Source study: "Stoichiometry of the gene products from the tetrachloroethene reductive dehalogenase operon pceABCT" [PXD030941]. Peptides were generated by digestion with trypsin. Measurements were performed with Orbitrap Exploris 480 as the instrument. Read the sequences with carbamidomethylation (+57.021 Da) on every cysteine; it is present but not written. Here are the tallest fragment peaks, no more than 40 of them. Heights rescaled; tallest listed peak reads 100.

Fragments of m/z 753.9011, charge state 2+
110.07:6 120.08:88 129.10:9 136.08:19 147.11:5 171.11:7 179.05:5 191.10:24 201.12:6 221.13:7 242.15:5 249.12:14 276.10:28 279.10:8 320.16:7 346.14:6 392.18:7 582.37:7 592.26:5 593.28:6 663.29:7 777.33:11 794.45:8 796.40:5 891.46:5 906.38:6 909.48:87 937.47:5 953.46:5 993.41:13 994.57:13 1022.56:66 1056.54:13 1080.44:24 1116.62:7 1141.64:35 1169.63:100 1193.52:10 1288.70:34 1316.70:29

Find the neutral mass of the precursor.
The expression (m/z − 1.00728) × 2 evaluates to 1505.788 Da.

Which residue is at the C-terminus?
The residue is alanine (A).

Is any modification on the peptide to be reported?
None.

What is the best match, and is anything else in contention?
IGALARPDDIFFTA
Certainty: very high, 99%

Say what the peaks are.
191.10 y2, 171.11 b2, 242.15 b3, 582.37 b6, 794.45 b8, 909.48 b9, 1022.56 b10, 1169.63 b11, 1316.70 b12, 320.16 y3-H2O, 891.46 b9-H2O, 994.57 a10, 1141.64 a11, 1288.70 a12, 221.13 int. FT-CO, 249.12 int. FT, 120.08 Imm-F